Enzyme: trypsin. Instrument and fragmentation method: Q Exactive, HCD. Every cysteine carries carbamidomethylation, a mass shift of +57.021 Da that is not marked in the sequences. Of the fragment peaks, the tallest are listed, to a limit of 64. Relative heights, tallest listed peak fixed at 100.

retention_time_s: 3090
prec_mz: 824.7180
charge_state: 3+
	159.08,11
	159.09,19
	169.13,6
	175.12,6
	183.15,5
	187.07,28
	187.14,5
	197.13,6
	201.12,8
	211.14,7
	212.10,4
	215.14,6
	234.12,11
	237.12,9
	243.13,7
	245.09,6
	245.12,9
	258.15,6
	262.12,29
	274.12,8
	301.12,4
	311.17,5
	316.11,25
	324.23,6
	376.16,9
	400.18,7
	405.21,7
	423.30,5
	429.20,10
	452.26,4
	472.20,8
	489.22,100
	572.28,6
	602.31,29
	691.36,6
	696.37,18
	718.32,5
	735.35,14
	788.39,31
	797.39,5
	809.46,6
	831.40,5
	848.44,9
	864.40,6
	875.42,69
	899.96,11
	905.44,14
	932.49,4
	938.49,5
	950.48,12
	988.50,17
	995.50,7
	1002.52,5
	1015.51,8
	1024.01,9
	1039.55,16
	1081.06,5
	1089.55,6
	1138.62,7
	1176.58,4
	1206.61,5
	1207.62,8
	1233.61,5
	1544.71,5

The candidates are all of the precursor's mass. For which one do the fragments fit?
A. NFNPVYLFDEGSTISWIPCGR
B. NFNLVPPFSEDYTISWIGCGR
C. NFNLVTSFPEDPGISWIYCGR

Select A (NFNPVYLFDEGSTISWIPCGR). Matching the b and y ions to the spectrum gives 16 for A, 3 for B and 3 for C.

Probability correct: 90%
Marked peaks: y(4) at 489.22, y(7) at 875.42, y(6) at 788.39, b(2) at 262.12, y(5) at 602.31, internal-EG at 187.07, Imm-W at 159.09, y(8) at 988.50, b(6) at 735.35, a(2) at 234.12, internal-EG-CO at 159.08, y(4)²⁺ at 245.12, b(7) at 848.44, b(3) at 376.16, internal-SW at 274.12, y(4)-NH3 at 472.20, internal-IS at 201.12, internal-IP at 211.14, b(8) at 995.50, internal-PV at 197.13, internal-PV-CO at 169.13, y(1) at 175.12, internal-TI at 215.14, y(9) at 1089.55, b(2)-NH3 at 245.09, b(5) at 572.28, internal-TI-CO at 187.14, b(7)-NH3 at 831.40, internal-IP-CO at 183.15, b(6)-NH3 at 718.32, y(11) at 1233.61, internal-NPV at 311.17, internal-NP at 212.10, y(10) at 1176.58